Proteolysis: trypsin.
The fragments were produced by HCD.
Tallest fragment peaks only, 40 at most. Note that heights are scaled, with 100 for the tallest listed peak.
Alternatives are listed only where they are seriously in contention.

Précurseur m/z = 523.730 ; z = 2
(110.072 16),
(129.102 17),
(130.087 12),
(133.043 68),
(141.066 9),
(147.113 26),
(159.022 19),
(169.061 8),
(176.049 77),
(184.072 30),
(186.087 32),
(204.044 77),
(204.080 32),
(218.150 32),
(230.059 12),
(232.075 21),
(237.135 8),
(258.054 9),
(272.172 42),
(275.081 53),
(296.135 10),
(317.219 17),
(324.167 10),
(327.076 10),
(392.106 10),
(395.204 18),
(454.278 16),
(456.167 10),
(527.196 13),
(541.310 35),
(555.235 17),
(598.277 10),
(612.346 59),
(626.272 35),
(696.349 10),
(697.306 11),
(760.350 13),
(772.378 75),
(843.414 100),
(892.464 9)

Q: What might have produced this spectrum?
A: [+43.0058]-C[+57.0215]AC[+57.0215]ASHVAK (0.99)

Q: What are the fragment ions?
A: 110.072 = imm(H), 129.102 = y1-H2O+, 130.087 = y1-NH3+, 133.043 = imm(C(cam)), 147.113 = y1+, 176.049 = a1+, 204.044 = b1+, 204.080 = internal AC[+57.0215]-CO, 218.150 = y2+, 232.075 = internal AC[+57.0215], 237.135 = internal HV, 275.081 = b2+, 296.135 = internal ASH, 317.219 = y3+, 324.167 = internal SHV, 395.204 = internal ASHV, 454.278 = y4+, 456.167 = internal C[+57.0215]ASH, 541.310 = y5+, 612.346 = y6+, 772.378 = y7+, 843.414 = y8+